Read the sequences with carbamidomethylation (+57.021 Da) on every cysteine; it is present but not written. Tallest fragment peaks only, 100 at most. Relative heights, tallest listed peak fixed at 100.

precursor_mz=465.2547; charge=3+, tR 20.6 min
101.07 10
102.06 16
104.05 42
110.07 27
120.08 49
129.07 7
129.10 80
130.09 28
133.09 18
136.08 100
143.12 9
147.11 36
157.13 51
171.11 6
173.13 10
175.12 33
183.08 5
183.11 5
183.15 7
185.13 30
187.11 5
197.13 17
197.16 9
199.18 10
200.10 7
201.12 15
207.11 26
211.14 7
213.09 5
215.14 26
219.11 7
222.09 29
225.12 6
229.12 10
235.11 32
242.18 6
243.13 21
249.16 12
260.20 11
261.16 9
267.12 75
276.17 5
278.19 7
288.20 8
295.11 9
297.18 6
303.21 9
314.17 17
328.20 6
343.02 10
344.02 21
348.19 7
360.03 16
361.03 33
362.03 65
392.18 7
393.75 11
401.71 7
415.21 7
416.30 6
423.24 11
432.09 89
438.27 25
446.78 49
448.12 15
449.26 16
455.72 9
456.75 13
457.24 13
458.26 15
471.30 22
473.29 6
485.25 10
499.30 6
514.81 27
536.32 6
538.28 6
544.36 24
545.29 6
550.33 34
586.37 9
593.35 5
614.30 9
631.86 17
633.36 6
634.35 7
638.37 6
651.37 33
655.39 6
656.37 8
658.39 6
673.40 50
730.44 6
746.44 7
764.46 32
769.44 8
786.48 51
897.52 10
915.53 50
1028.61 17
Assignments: 147.11 (y1), 303.21 (y2), 416.30 (y3), 544.36 (y4), 673.40 (y5), 786.48 (y6), 393.75 (y6^2), 915.53 (y7), 458.26 (y7^2), 1028.61 (y8), 514.81 (y8^2), 550.33 (y9^2), 631.86 (y10^2), 295.11 (b2), 129.10 (y1-18), 130.09 (y1-17), 655.39 (y5-18), 656.37 (y5-17), 328.20 (y5-18^2), 897.52 (y7-18), 449.26 (y7-18^2), 267.12 (a2), 314.17 (int ALE), 348.19 (int YAL), 101.07 (immonium Q), 102.06 (immonium E), 104.05 (immonium M), 136.08 (immonium Y)
Potential peptides:
1. MYALEIEQLRK, 99%
Modified residues: none
Elemental formula: C62H104N16O18S
Matched intensity: 41%
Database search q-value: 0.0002
Protein match: ABC transporter, ATP-binding protein (VC_0589, Q9KUD3)
Position in protein: 1-11
Organism: Vibrio cholerae
Observed mass: 1392.742 Da
Residues the ladder does not order: none

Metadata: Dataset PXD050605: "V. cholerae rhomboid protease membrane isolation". The sample was sourced from Vibrio cholerae O1 biovar El Tor str. N16961. Sample conditions: strain: N16961; material: membrane fraction; fraction: gel band 10. Protein digestion was performed with trypsin. Spectrometer: Orbitrap Fusion Lumos.